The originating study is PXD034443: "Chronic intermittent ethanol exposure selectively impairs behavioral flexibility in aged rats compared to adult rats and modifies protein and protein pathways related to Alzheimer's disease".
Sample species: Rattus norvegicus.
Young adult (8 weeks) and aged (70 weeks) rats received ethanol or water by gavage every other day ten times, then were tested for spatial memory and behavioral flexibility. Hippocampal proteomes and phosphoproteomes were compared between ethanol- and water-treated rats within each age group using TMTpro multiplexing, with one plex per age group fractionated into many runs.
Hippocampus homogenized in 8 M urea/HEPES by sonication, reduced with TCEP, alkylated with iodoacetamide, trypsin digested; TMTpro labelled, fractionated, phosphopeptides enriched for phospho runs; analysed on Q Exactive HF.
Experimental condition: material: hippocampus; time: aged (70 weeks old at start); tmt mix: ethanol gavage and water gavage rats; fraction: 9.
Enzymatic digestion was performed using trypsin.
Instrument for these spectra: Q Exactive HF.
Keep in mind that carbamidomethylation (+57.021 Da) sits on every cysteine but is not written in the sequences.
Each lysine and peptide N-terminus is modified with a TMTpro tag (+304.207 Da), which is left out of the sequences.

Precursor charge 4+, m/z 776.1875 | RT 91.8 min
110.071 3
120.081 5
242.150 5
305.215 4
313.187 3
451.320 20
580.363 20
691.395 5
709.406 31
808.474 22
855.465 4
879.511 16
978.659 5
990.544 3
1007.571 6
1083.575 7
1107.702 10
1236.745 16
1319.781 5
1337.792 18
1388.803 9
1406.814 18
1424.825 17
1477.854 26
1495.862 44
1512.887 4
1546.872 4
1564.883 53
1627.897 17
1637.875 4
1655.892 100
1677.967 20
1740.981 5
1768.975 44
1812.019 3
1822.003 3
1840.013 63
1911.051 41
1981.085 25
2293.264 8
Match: QKLEETSACLAAALQAVEEK
Chance of being right: 0.99
Mods: only the fixed ones
Formula: C116[13C]21H232N28[15N]6O43S
Monoisotopic mass: 3100.7260 Da
Bonds covered: 16 of 19
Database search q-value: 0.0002
Residues the ladder does not order: Q1-L3, A13-L14
Peak labels:
110.071 3 none
120.081 5 none
242.150 5 LQ internal
305.215 4 intact tag
313.187 3 ALQ internal
451.320 20 y1
580.363 20 y2
691.395 5 y3-H2O
709.406 31 y3
808.474 22 y4
855.465 4 none
879.511 16 y5
978.659 5 b3
990.544 3 y6-NH3
1007.571 6 y6
1083.575 7 none
1107.702 10 b4
1236.745 16 b5
1319.781 5 b6-H2O
1337.792 18 b6
1388.803 9 none
1406.814 18 b7-H2O
1424.825 17 b7
1477.854 26 b8-H2O
1495.862 44 b8
1512.887 4 none
1546.872 4 none
1564.883 53 none
1627.897 17 a9
1637.875 4 b9-H2O
1655.892 100 b9
1677.967 20 none
1740.981 5 a10
1768.975 44 b10
1812.019 3 a11
1822.003 3 b11-H2O
1840.013 63 b11
1911.051 41 b12
1981.085 25 none
2293.264 8 none